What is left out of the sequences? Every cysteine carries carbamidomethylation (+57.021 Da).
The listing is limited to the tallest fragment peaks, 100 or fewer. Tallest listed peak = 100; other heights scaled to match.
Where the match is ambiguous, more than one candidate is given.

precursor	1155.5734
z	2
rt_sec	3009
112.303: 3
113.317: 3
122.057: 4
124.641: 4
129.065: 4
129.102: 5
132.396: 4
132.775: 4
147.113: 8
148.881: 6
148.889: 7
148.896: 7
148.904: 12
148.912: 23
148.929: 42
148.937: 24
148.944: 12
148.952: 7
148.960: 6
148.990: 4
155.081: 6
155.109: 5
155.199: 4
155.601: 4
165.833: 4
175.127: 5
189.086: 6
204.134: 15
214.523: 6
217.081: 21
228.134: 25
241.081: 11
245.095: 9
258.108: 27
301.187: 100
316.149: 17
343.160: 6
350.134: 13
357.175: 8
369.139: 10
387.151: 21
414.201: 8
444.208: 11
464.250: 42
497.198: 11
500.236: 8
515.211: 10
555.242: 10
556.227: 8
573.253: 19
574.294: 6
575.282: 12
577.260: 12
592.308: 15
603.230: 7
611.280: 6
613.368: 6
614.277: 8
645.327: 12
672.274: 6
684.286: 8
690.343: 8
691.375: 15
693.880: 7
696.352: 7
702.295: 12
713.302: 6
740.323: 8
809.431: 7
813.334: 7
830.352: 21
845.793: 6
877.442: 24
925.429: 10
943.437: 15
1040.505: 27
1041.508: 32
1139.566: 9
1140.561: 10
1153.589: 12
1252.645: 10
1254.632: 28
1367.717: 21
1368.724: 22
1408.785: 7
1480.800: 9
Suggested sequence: TDVQEEQILTIYGEVQYPGK [0.99]
Mods: none
Theoretical neutral mass: 2309.1427 Da
Mass error: -4.5 ppm
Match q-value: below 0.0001
Precursor neutral mass: 2309.132 Da
Residues whose order the peaks leave open: T1-D2, G13-E14
Identified fragments: 129.102 [y1-18]; 147.113 [y1]; 155.081 [int. PG]; 189.086 [a2]; 204.134 [y2]; 217.081 [b2]; 228.134 [int. VQ]; 258.108 [int. QE]; 301.187 [y3]; 316.149 [b3]; 343.160 [int. DVQ]; 350.134 [int. YGE]; 357.175 [int. VQE]; 369.139 [int. QEE-18]; 387.151 [int. QEE]; 414.201 [int. GEVQ]; 444.208 [b4]; 464.250 [y4]; 500.236 [int. EEQI]; 515.211 [int. QEEQ]; 555.242 [b5-18]; 556.227 [b5-17]; 573.253 [b5]; 575.282 [y5-17]; 592.308 [y5]; 684.286 [b6-18]; 691.375 [y6]; 702.295 [b6]; 830.352 [b7]; 877.442 [y8]; 925.429 [b8-18]; 943.437 [b8]; 1040.505 [y9]; 1041.508 [y9 M+1]; 1139.566 [b10-18]; 1140.561 [b10-18 M+1]; 1153.589 [y10]; 1252.645 [b11-18]; 1254.632 [y11]; 1367.717 [y12]; 1368.724 [y12 M+1]; 1480.800 [y13]

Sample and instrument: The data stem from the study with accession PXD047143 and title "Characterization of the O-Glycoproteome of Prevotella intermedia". The sample was taken from Prevotella intermedia ATCC 25611 = DSM 20706. Experimental condition: strain: ATCC 25611. Peptides were produced with trypsin as the protease. Instrument | Orbitrap Fusion Lumos.